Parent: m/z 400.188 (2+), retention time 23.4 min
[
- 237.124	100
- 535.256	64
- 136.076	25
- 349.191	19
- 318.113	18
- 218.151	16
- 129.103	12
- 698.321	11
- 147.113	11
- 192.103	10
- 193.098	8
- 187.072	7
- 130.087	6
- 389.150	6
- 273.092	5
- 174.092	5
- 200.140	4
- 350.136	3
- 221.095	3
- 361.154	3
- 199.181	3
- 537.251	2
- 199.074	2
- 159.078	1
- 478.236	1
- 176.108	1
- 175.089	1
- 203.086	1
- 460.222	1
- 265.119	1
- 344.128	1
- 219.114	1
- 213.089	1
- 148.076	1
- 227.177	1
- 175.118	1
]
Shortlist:
1. TYGEMAK (99%)
Mods: none; Formula: C34H54N8O12S; Share of listed intensity explained: 89%; Observed mass: 798.361 Da
Fragment annotation:
y1-H2O	129.103
y1-NH3	130.087
immonium Y	136.076
y1	147.113
internal-GE-CO	159.078
internal-MA-CO	175.089
internal-GE	187.072
internal-YG-CO	193.098
y2-H2O	200.140
internal-MA	203.086
y2	218.151
internal-YG	221.095
a2	237.124
b2	265.119
internal-GEM	318.113
y3	349.191
internal-YGE	350.136
internal-GEMA	389.150
y4-H2O	460.222
y4	478.236
y5	535.256
y6	698.321

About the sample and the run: Sample from Homo sapiens. Proteolysis was carried out with trypsin. The peptide ions were fragmented by HCD.